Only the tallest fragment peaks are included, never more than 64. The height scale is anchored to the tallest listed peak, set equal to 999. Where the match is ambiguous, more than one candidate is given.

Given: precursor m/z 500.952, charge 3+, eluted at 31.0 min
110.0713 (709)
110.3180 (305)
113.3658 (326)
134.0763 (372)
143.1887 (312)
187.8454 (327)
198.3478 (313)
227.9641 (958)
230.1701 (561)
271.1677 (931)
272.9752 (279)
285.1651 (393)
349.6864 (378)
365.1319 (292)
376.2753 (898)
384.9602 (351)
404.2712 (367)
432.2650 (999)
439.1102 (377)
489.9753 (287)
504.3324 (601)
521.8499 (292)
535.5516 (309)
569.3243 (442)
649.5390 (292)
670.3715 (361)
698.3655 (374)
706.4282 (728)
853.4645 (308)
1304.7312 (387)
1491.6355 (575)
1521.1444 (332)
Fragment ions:
y(1) +K[TMT6plex] 376.2753
y(2) +Q 504.3324
y(4) +TT 706.4282
b(2) +[TMT6plex]-TT 432.2650
b(3) +H 569.3243
b(3)(2+) 285.1651
b(4) +E 698.3655
b(4)(2+) 349.6864
a(2) 404.2712
a(4) 670.3715
imm H 110.0713
cleaved tag 230.1701
Potential peptides:
* [TMT6plex]-TTHEPTTQK[TMT6plex] [secure]
Molecular formula: C59[13C]8H111N15[15N]2O21; Intensity explained: 46%; Cleavages seen: 6 of 8; Taxon: Drosophila melanogaster; Residues whose order the peaks leave open: T1-T2

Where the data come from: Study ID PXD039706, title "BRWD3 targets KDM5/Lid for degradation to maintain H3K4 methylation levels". The sample was taken from Drosophila melanogaster. The peptides result from digestion with trypsin. Instrument used: Orbitrap Fusion. Fragmentation used: HCD.